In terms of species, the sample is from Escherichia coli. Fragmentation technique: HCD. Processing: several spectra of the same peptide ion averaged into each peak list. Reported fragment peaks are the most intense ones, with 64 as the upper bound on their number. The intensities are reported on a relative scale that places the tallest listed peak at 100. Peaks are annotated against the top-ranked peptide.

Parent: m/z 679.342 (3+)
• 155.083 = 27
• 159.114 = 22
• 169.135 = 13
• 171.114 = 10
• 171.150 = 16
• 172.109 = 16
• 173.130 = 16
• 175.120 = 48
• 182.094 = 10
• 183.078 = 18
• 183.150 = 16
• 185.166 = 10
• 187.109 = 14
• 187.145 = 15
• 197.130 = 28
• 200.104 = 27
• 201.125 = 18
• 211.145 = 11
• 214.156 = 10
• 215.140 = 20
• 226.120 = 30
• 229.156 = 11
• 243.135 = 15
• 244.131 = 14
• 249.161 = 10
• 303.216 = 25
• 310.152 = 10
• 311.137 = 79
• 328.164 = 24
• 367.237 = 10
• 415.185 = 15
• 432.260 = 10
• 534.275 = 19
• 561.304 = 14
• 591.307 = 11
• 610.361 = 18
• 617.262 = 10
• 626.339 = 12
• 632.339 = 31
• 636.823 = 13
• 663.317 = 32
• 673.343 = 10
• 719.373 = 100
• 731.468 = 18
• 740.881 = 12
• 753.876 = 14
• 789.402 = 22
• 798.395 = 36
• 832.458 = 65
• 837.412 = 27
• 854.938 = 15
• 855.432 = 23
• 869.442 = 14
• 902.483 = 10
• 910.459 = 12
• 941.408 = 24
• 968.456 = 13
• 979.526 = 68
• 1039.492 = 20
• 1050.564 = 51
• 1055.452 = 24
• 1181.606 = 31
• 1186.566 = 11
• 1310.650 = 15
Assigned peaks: 171.114 int(GL); 172.109 a2+; 173.130 int(LS-CO); 175.120 y1+; 182.094 b2-H2O+; 183.078 b2-NH3+; 200.104 b2+; 201.125 int(LS); 215.140 int(LE-CO); 243.135 int(LE); 303.216 y2+; 310.152 b3-H2O+; 311.137 b3-NH3+; 328.164 b3+; 415.185 int(N(deam)GLE); 432.260 y3+; 561.304 y4+; 591.307 y10++; 632.339 y5+; 673.343 precursor-H2O+++; 719.373 y6+; 740.881 y13++; 798.395 y14++; 832.458 y7+; 837.412 b8-H2O+; 854.938 y15++; 855.432 b8+; 910.459 y16-NH3++; 968.456 b9-H2O+; 979.526 y8+; 1039.492 b10-H2O+; 1050.564 y9+; 1181.606 y10+; 1186.566 b11-H2O+; 1310.650 y11+
Leading candidate: QAQIN(deam)GLEMAFLSAEEKR
Confidence: 0.99
Other possibilities: none
Mods: deamidation on N5; Bond coverage: 15 of 17; Protein match: Adenosine deaminase (add, P22333); Protein's organism: Escherichia coli; Residues the ladder does not order: Q1-A2, G6-L7